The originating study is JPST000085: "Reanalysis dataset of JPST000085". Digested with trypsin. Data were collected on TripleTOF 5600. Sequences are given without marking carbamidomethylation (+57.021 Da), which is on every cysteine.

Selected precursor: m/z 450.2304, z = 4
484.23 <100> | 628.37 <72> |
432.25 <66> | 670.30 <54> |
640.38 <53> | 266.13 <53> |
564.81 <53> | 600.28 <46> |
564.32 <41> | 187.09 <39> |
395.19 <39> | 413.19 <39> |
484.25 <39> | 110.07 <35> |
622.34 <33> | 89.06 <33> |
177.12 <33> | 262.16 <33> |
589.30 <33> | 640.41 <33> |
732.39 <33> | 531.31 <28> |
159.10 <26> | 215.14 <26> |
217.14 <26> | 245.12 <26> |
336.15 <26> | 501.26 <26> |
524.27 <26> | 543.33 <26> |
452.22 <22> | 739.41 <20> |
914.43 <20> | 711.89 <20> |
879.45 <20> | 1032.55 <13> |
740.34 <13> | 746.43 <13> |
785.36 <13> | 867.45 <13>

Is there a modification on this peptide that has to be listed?
Nope.

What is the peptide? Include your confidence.
#1 HQFAWPFQQPVDAVK (confidence 99%)

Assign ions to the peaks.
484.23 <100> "b4" | 628.37 <72> "y6" |
432.25 <66> "y4" | 670.30 <54> "b5" |
640.38 <53> "?" | 266.13 <53> "b2" |
564.81 <53> "y10++" | 600.28 <46> "?" |
564.32 <41> "?" | 187.09 <39> "?" |
395.19 <39> "?" | 413.19 <39> "b3" |
484.25 <39> "?" | 110.07 <35> "immonium H" |
622.34 <33> "?" | 89.06 <33> "?" |
177.12 <33> "?" | 262.16 <33> "?" |
589.30 <33> "?" | 640.41 <33> "?" |
732.39 <33> "?" | 531.31 <28> "y5" |
159.10 <26> "?" | 215.14 <26> "?" |
217.14 <26> "?" | 245.12 <26> "?" |
336.15 <26> "?" | 501.26 <26> "?" |
524.27 <26> "?" | 543.33 <26> "?" |
452.22 <22> "?" | 739.41 <20> "y7-NH3" |
914.43 <20> "b7" | 711.89 <20> "?" |
879.45 <20> "?" | 1032.55 <13> "?" |
740.34 <13> "?" | 746.43 <13> "?" |
785.36 <13> "?" | 867.45 <13> "y8-NH3"

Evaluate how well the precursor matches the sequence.
A theoretical m/z of 450.2322 puts the error at -4.1 ppm.

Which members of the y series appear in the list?
y4, y5, y6 and y10.

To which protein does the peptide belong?
Bromodomain-containing protein 4 (BRD4, O60885), residues 77 to 91.

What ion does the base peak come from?
Ion b4 is the peak at m/z 484.23: the first 4 residues (HQFA), charge 1+.